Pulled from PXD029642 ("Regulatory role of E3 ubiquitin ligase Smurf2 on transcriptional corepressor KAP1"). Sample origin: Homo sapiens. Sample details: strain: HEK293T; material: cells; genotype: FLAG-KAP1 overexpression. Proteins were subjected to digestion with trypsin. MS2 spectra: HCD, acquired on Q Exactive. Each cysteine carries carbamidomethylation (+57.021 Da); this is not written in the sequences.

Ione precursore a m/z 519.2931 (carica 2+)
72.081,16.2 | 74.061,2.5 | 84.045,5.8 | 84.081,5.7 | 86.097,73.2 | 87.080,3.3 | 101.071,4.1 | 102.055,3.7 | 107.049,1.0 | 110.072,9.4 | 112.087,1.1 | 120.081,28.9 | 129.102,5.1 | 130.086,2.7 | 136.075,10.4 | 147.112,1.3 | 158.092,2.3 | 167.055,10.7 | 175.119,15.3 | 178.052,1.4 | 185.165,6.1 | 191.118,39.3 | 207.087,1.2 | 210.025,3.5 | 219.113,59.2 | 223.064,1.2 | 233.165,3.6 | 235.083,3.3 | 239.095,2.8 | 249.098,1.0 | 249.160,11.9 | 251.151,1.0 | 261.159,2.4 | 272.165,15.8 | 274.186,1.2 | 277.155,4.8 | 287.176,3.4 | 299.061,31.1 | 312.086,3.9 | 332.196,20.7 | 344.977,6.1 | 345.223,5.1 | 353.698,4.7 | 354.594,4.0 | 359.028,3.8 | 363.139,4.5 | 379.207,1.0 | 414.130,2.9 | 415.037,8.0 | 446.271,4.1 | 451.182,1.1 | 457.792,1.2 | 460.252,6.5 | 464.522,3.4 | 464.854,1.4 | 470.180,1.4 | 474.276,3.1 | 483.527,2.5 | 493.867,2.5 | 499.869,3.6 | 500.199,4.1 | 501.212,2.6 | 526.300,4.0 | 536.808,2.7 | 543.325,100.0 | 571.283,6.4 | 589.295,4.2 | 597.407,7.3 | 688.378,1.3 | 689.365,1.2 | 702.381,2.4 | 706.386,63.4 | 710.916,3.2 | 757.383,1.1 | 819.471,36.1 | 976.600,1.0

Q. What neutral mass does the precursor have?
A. 1036.572 Da; that is (m/z − 1.00728) times 2.

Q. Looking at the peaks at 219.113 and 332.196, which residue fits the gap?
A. For a gap of 113.083, the match is leucine or isoleucine (L/I), with residue mass 113.084.

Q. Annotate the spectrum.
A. 86.097 imm L/I | 112.087 imm R-NH3 | 120.081 imm F | 136.075 imm Y | 158.092 y(1)-NH3 | 175.119 y(1) | 191.118 a(2) | 219.113 b(2) | 233.165 internal-FI-CO | 249.160 internal-IY-CO | 261.159 internal-FI | 272.165 y(5)++ | 277.155 internal-IY | 332.196 b(3) | 353.698 y(6)++ | 446.271 y(4) | 526.300 y(5)-NH3 | 543.325 y(5) | 688.378 y(6)-H2O | 689.365 y(6)-NH3 | 706.386 y(6) | 819.471 y(7)

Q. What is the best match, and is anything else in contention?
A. {"AFIYPSALR": "99%"}

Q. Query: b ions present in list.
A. b2 and b3.

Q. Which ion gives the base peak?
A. For m/z 543.325, the assignment is y(5): the last 5 residues (PSALR), charge 1+.

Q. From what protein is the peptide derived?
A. Zinc finger protein 699 (ZNF699, Q32M78), residues 539 to 547.

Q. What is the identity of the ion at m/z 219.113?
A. At m/z 219.113 the ion is b(2), which denotes the first 2 residues (AF), charge 1+.